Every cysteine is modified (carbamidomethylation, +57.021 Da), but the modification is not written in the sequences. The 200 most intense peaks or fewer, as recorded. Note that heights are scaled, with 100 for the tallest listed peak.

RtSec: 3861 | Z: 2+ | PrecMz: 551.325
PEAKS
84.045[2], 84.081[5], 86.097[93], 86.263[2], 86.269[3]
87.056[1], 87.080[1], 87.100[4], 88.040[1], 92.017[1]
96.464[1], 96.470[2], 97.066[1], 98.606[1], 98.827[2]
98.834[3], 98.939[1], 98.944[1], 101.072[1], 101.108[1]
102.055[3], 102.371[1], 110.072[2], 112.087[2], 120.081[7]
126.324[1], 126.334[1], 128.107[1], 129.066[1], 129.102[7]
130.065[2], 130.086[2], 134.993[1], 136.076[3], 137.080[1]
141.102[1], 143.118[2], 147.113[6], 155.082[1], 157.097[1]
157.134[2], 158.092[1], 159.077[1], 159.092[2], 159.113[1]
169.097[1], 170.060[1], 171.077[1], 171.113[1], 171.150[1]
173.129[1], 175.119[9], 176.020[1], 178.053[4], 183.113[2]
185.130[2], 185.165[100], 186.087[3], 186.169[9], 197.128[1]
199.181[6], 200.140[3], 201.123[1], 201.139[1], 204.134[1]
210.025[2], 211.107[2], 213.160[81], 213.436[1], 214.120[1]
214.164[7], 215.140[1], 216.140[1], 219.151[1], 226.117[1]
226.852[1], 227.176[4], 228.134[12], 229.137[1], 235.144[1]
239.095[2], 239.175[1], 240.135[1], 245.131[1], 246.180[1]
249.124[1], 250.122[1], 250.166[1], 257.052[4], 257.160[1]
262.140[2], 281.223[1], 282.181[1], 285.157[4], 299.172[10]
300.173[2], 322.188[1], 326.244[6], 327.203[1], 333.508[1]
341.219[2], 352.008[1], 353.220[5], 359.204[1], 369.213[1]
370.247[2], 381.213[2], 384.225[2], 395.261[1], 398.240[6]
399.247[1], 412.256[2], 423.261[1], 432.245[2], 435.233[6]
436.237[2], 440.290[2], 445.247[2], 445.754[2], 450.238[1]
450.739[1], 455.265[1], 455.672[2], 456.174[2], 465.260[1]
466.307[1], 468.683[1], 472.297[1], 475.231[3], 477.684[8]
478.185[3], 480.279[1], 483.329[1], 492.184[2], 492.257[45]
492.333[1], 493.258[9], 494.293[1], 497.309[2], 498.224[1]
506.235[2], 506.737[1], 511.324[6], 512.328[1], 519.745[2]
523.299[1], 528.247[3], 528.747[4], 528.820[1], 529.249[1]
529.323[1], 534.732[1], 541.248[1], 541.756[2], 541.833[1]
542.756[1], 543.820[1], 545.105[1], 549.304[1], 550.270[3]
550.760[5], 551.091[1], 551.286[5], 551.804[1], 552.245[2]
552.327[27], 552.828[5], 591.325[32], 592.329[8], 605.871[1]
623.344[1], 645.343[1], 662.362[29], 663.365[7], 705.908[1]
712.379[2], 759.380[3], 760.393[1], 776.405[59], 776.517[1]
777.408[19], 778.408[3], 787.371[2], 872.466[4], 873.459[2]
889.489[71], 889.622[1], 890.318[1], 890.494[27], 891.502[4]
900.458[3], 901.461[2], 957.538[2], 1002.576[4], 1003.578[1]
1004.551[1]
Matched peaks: a2 (185.165), L/I immonium (86.097), b2 (213.160), y8 (889.489), y7 (776.405), y4 (492.257), y5 (591.325), y6 (662.362), y8 M+1 (890.494), y7 M+1 (777.408), int(IN) (228.134), int(INA) (299.172), a2 M+1 (186.169), y1 (175.119), y4 M+1 (493.258), y5 M+1 (592.329), b2 M+1 (214.164), int(VG-CO) (129.102), y6 M+1 (663.365), int(INAV) (398.240), b5 (511.324), y3 (435.233), b3 (326.244), int(II-CO) (199.181), int(II) (227.176), int(NAV) (285.157), y8-NH3 (872.466), y9 (1002.576), y8 M+2 (891.502), y7 M+2 (778.408), Y immonium (136.076), int(NA) (186.087), y4-NH3 (475.231), y7-NH3 (759.380), int(IN-CO) (200.140), y8++ (445.247), int(INA) M+1 (300.173), y3 M+1 (436.237), R-NH3 immonium (112.087), int(AV-CO) (143.118), int(IIN) (341.219), b4 (440.290), int(IINA) (412.256), int(AV) (171.113), b4-NH3 (423.261), N immonium (87.056), a5 (483.329), int(IN) M+1 (229.137), int(INAV) M+1 (399.247), y1-NH3 (158.092), b5-NH3 (494.293), y9 M+1 (1003.578), int(VG) (157.097), b5 M+1 (512.328), Y immonium M+1 (137.080), int(GP) (155.082)
Putative IDs: {"VIINAVGPYR": "99%"}
PTMs: none | Elemental formula: C51H84N14O13 | Calculated monoisotopic mass: 1100.6342 Da | Cleavages seen: 8 of 9 | Order not shown by the fragments: P8-Y9

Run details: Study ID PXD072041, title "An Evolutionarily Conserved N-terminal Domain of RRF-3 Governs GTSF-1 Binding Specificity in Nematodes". The study covers Caenorhabditis briggsae and Pristionchus pacificus. Gravid adult lysate immunoprecipitation; short SDS-PAGE run, in-gel trypsin digestion, StageTip desalting; nano-LC C18 94 min gradient on Q Exactive Plus, top 10 data-dependent acquisition, label-free quantification with MaxQuant. Experimental condition: material: whole animals (gravid adults); genotype: wild type; treatment: IgG control (rabbit IgG); time: adult; extract: immunoprecipitation. Protease used: trypsin. These are HCD spectra acquired on Q Exactive Plus.